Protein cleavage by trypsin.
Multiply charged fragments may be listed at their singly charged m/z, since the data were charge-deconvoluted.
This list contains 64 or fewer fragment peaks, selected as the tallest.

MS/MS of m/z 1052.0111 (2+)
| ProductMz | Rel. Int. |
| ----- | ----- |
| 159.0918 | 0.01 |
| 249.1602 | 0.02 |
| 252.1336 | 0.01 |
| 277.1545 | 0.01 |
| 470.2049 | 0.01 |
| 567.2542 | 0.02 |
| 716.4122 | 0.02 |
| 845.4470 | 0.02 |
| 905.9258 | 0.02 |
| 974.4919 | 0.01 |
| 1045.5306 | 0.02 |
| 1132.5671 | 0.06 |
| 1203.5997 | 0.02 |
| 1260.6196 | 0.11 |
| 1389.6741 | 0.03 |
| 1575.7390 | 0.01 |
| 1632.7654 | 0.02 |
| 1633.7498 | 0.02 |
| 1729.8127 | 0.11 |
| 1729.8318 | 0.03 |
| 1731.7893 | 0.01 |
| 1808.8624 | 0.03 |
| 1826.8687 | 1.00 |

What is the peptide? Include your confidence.
#1 YIPPGWEGASAEELNSLNR, secure, 99%

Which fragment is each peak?
  1826.87 y17+
  1260.62 y12+
  1729.81 y16+
  1132.57 y10+
  1389.67 y13+
  1808.86 y17-H2O+
  249.16 a2+
  1045.53 y9+
  1632.77 y15+
  716.41 y6+
  567.25 internal-PPGWE
  1203.60 y11+
  845.45 y7+
  470.20 internal-PGWE
  1575.74 y14+
  974.49 y8+
  252.13 internal-PPG
  277.15 b2+
  159.09 W immonium

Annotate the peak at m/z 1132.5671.
At m/z 1132.5671: y10+, corresponding to the last 10 residues (SAEELNSLNR), charge 1+.

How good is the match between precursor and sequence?
Calc. m/z 1052.0107, error +0.4 ppm.

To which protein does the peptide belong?
Pyridoxal-dependent decarboxylase domain-containing protein 1 (LOC113494790, A0A7E5VL92, Trichoplusia ni), residues 555 to 573.